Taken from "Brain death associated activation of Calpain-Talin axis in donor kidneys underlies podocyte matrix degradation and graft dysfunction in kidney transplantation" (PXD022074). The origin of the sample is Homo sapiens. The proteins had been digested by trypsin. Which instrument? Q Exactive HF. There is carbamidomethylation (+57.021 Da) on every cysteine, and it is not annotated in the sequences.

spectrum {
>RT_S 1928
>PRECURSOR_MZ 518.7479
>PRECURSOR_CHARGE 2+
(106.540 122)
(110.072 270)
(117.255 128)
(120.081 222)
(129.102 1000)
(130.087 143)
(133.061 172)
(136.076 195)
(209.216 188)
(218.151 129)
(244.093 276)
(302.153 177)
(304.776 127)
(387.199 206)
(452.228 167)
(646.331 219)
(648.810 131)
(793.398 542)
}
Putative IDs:
  DQFKMPRD | 99%
Bond coverage: 4 of 7; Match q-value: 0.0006; Protein's organism: Homo sapiens; Precursor neutral mass: 1035.481 Da; Stretches of unproven order: D1-Q2, K4-M5, P6-R7
Fragment matches:
- y3, 387.199
- y5, 646.331
- y6, 793.398
- b2, 244.093
- b7^2, 452.228
- imm F, 120.081